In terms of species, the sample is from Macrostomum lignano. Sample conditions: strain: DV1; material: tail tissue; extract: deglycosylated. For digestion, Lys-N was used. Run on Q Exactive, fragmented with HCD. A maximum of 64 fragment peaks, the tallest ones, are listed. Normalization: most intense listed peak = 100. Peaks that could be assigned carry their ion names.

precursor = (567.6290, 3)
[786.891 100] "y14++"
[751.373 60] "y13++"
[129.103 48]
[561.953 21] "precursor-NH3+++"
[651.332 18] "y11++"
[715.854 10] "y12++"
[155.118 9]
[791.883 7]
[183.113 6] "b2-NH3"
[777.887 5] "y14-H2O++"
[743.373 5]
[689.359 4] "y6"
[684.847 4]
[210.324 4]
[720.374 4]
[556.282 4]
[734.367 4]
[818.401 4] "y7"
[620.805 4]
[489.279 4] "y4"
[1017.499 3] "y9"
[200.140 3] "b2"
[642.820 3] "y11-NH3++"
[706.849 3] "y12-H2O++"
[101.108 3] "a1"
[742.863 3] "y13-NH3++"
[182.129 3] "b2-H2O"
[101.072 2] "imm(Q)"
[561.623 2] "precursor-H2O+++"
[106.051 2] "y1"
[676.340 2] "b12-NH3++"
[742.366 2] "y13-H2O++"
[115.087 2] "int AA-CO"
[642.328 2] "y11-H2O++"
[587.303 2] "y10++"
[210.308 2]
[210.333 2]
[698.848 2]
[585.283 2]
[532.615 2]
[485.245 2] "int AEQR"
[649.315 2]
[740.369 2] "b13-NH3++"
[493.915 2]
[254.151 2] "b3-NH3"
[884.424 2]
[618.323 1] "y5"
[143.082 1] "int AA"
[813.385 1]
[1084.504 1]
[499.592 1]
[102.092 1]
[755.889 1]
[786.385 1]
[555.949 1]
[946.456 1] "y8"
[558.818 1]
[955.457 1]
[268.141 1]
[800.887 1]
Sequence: KAAEQRAQEAERQVS (0.99)
Modified residues: none | Monoisotopic mass: 1699.8602 Da | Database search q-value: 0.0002 | Precursor neutral mass: 1699.865 Da | Stretches of unproven order: R12-V14